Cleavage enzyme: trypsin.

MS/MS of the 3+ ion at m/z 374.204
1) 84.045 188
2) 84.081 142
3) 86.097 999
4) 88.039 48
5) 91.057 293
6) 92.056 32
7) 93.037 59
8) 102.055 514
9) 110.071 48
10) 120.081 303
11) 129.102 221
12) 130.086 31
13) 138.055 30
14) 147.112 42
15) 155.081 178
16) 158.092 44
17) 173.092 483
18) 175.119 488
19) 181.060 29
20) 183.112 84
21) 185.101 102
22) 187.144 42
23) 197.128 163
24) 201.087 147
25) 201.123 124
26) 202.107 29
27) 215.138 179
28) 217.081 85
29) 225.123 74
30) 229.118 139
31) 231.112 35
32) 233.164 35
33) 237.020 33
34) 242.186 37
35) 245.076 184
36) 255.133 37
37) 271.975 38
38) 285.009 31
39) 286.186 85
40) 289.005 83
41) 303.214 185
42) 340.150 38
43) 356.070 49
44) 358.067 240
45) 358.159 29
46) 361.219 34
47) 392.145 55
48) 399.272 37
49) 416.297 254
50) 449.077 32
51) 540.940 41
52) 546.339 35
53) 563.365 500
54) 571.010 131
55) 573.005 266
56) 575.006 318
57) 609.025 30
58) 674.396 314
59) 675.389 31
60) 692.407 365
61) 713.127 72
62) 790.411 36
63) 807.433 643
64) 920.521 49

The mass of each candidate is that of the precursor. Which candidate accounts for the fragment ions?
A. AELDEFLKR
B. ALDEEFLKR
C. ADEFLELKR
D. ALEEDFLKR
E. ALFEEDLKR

A

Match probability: 99%
Fragment assignments: 175.119 is y1 | 303.214 is y2 | 416.297 is y3 | 563.365 is y4 | 692.407 is y5 | 807.433 is y6 | 920.521 is y7 | 201.087 is b2 | 158.092 is y1-NH3 | 286.186 is y2-NH3 | 399.272 is y3-NH3 | 546.339 is y4-NH3 | 674.396 is y5-H2O | 790.411 is y6-NH3 | 173.092 is a2 | 201.123 is int LD-CO | 217.081 is int DE-CO | 229.118 is int LD | 242.186 is int LK | 245.076 is int DE | 340.150 is int ELD-H2O | 358.159 is int ELD | 392.145 is int DEF | 84.045 is Imm-E-H2O | 84.081 is Imm-K-NH3 | 86.097 is Imm-L/I | 88.039 is Imm-D | 102.055 is Imm-E | 120.081 is Imm-F